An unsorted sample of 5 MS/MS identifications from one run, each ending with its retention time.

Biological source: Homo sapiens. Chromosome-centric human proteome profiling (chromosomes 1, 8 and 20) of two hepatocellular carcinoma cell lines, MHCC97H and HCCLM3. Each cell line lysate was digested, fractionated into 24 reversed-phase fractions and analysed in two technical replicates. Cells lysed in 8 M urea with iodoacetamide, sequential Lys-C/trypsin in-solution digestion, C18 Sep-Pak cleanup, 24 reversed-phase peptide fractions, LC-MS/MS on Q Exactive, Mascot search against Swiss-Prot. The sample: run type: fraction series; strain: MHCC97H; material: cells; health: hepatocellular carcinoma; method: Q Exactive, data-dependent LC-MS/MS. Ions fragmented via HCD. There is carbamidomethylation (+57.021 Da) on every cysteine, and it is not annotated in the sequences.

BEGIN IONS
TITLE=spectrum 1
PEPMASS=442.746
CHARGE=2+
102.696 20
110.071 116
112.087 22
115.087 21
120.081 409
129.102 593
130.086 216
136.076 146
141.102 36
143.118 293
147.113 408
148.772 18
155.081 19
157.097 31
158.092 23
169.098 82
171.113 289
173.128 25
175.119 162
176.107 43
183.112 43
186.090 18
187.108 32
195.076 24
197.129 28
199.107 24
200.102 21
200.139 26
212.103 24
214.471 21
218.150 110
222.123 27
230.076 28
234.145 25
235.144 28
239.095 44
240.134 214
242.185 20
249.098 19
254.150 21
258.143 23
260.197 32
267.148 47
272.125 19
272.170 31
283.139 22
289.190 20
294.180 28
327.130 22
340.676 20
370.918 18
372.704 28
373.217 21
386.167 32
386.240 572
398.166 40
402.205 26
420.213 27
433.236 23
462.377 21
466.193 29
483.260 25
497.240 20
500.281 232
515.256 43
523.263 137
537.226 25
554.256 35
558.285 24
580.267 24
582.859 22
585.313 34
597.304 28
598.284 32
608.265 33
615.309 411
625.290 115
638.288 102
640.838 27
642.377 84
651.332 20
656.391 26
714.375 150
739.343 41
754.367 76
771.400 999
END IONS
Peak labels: y1+ 147.11; y2+ 218.15; y3+ 289.19; y4+ 386.24; y5+ 500.28; y6+ 615.31; y7+ 714.38; y8+ 771.40; b2+ 171.11; y1-H2O+ 129.10; y1-NH3+ 130.09; y2-H2O+ 200.14; y5-NH3+ 483.26; y6-H2O+ 597.30; y6-NH3+ 598.28; y8-NH3+ 754.37; a2+ 143.12; a3+ 242.19; int. PA-CO 141.10; int. GV 157.10; int. PA 169.10; int. NP 212.10; int. DN 230.08; int. PAA 240.13; int. GVD 272.13; int. NPA 283.14; int. DNP 327.13; int. GVDN 386.17; int. DNPA 398.17
Sequence: IGVDNPAAK - very high
Eluted at 16.8 min

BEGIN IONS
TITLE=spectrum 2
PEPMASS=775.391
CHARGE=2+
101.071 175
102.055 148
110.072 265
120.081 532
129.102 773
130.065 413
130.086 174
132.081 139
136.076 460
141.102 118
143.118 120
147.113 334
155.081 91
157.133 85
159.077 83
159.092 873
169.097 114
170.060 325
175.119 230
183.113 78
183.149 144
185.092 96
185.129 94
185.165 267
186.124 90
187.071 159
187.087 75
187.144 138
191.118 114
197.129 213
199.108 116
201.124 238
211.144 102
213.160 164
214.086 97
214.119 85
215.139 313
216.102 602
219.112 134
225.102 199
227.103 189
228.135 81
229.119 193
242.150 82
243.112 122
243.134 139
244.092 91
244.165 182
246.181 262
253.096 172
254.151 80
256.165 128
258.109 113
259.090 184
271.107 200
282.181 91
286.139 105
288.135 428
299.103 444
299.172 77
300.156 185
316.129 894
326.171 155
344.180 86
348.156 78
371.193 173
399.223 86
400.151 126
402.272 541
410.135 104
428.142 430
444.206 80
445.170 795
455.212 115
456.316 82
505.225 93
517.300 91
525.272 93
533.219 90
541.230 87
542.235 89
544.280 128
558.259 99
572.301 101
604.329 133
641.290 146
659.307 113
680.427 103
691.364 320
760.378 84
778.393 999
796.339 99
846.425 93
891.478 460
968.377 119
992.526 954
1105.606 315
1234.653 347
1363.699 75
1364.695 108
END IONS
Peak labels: y1+ 147.11; y2+ 246.18; y4+ 402.27; y5+ 517.30; y6+ 604.33; y7+ 691.36; y8+ 778.39; y9+ 891.48; y10+ 992.53; y11+ 1105.61; y12+ 1234.65; y13+ 1363.70; b2+ 316.13; b3+ 445.17; b4+ 558.26; b5+ 659.31; y1-H2O+ 129.10; y1-NH3+ 130.09; y8-H2O+ 760.38; b5-H2O+ 641.29; a2+ 288.14; int. GVV 256.17; int. EIT-H2O 326.17; int. EIT 344.18; int. DGVV 371.19; immonium E 102.06; immonium W 159.09; y13+ isotope 1364.70
Sequence: WEEITISSSDGVVK - very high
Eluted at 35.4 min

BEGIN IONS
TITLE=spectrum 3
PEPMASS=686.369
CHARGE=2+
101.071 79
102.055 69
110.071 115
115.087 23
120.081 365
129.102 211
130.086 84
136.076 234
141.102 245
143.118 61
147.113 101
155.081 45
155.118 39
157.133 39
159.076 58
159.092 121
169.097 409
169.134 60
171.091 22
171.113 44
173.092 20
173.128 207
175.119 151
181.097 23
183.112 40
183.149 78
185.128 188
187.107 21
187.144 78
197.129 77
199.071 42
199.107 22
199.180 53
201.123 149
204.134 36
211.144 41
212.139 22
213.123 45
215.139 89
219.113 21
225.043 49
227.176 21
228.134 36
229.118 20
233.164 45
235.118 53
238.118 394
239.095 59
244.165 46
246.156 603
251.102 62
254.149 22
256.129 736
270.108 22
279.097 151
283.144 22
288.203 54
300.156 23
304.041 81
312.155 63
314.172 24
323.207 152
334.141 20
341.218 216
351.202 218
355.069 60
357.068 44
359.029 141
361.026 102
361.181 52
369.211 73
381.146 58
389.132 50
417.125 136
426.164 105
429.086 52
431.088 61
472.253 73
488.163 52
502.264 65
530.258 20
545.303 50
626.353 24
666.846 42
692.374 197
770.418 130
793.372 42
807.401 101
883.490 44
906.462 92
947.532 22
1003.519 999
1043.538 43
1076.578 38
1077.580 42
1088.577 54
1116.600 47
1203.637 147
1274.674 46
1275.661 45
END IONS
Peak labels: y1+ 175.12; y2+ 246.16; y3+ 361.18; y5+ 545.30; y6+ 692.37; y7+ 807.40; y8+ 906.46; y9+ 1003.52; y9++ 502.26; y10+ 1116.60; y11+ 1203.64; y12+ 1274.67; b2+ 169.10; b3+ 256.13; b4+ 369.21; b3-H2O+ 238.12; b4-H2O+ 351.20; a2+ 141.10; a3+ 228.13; a4+ 341.22; int. AI-CO 157.13; int. AS 159.08; int. PV-CO 169.13; int. SL-CO 173.13; int. SL-H2O 183.11; int. LP-CO 183.15; int. AI 185.13; int. PV 197.13; int. SL 201.12; int. LP 211.14; int. FA 219.11; int. ID 229.12; int. AID 300.16; int. PVD 312.16; int. DFA 334.14; int. PVDFA 530.26; immonium F 120.08
Sequence: PASLPVDFAIDAR - very high
Eluted at 40.1 min

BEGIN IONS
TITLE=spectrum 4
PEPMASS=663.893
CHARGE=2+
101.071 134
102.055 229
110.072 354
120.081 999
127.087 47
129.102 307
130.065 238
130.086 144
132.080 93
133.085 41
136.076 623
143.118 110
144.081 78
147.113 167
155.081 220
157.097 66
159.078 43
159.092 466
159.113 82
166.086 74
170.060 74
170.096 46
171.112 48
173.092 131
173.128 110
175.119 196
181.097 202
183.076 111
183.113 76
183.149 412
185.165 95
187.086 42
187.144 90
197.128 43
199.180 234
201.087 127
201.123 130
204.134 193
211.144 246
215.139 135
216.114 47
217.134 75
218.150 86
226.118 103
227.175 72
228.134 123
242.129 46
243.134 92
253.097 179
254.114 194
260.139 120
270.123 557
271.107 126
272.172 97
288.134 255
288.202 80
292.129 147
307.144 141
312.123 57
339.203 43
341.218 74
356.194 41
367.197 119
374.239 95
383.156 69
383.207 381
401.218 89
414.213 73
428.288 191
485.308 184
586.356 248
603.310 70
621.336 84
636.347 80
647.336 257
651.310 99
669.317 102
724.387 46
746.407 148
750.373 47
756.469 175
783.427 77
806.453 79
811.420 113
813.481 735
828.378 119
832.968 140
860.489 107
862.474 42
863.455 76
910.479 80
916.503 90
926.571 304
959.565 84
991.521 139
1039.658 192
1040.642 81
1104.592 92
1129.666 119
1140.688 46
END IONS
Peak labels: y1+ 147.11; y2+ 218.15; y4+ 428.29; y5+ 485.31; y6+ 586.36; y8+ 756.47; y9+ 813.48; y10+ 926.57; y11+ 1039.66; y12+ 1140.69; b2+ 288.13; b3+ 401.22; y1-H2O+ 129.10; y1-NH3+ 130.09; y2-NH3+ 201.12; y7-H2O++ 341.22; b2-H2O+ 270.12; b3-H2O+ 383.21; a2+ 260.14; int. IGG 228.13; int. GPIA 339.20; immonium W 159.09
Sequence: WTLIGGITGPIAK - very high
Eluted at 42.4 min

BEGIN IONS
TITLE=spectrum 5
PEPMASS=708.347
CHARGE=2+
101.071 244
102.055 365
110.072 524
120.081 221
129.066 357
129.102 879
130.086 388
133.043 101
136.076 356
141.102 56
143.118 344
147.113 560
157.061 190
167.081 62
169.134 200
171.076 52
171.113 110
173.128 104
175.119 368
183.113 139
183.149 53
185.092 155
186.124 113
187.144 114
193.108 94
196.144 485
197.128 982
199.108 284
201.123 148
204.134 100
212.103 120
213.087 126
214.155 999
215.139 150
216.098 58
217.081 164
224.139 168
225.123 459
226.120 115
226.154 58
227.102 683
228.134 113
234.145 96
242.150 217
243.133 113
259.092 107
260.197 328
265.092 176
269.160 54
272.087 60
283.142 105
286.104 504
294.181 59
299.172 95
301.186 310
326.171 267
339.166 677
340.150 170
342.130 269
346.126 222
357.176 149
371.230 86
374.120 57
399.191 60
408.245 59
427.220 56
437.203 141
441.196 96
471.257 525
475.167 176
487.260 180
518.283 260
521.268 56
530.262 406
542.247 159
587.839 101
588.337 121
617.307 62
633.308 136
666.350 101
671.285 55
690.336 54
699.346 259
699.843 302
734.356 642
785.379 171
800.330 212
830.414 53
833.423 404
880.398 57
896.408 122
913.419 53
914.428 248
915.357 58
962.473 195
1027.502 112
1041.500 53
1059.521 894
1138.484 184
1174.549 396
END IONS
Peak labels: y1+ 147.11; y2+ 260.20; y4+ 518.28; y5+ 633.31; y6+ 734.36; y7+ 833.42; y8+ 962.47; y9+ 1059.52; y9++ 530.26; y10+ 1174.55; b2+ 242.15; b3+ 357.18; y1-H2O+ 129.10; y1-NH3+ 130.09; y3-H2O+ 371.23; b2-H2O+ 224.14; b2-NH3+ 225.12; b3-H2O+ 339.17; b3-NH3+ 340.15; b4-NH3+ 437.20; b8-H2O+ 880.40; b10-H2O+ 1138.48; a1+ 101.07; a2+ 214.16; precursor-H2O++ 699.35; int. IDP 326.17; int. DPE 342.13; int. TDE 346.13; int. DEE 374.12; int. PEVT 427.22; int. DPEV 441.20; int. TDEE 475.17; int. PEVTD 542.25; int. PEVTDE 671.29; immonium E 102.06; precursor-H2O++ isotope 699.84
Sequence: QIDPEVTDEEIK - very high
Eluted at 26.9 min